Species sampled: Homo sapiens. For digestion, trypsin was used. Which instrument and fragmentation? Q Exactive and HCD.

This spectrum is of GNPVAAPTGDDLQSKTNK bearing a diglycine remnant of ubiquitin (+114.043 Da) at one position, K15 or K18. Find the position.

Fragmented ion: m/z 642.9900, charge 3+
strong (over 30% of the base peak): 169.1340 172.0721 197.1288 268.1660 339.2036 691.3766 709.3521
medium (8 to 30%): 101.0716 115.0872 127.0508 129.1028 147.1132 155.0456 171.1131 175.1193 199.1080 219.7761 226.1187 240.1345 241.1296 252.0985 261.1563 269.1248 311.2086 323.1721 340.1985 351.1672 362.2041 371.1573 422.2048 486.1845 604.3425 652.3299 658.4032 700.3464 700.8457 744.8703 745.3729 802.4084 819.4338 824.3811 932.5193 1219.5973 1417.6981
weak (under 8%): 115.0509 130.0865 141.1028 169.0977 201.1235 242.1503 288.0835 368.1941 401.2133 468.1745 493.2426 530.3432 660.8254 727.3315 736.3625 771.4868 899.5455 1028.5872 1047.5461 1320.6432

So it is K15: GNPVAAPTGDDLQSK[GG]TNK. Compatible with y(1) at 147.1132 and y(3) at 362.2041: K15. Not compatible: K18.

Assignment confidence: 99%
Interpreted peaks:
169.1340: int PV-CO
709.3521: y(12)²⁺
691.3766: y(5)
268.1660: int PVA
197.1288: int PV
172.0721: b(2)
339.2036: int PVAA
819.4338: y(6)
486.1845: int PTGDD
129.1028: y(1)-H2O
351.1672: b(4)-NH3
269.1248: b(3)
155.0456: b(2)-NH3
422.2048: b(5)-NH3
261.1563: y(2)
171.1131: int VA
362.2041: y(3)
199.1080: int PT
700.8457: y(12)-H2O²⁺ 13C
371.1573: int PTGD
147.1132: y(1)
1219.5973: y(10)
802.4084: y(6)-NH3
700.3464: y(12)-H2O²⁺
745.3729: y(13)²⁺ 13C
604.3425: y(4)
744.8703: y(13)²⁺
241.1296: a(3)
101.0716: imm. Q
252.0985: b(3)-NH3
932.5193: y(7)
340.1985: a(4)
240.1345: int AAP
1417.6981: y(12)
288.0835: int GDD
1047.5461: y(8)
1320.6432: y(11)
169.0977: int AP
660.8254: y(11)²⁺
493.2426: b(6)-NH3
242.1503: int LQ
130.0865: y(1)-NH3
368.1941: b(4)
401.2133: y(6)-H2O²⁺
141.1028: int AP-CO
736.3625: y(13)-NH3²⁺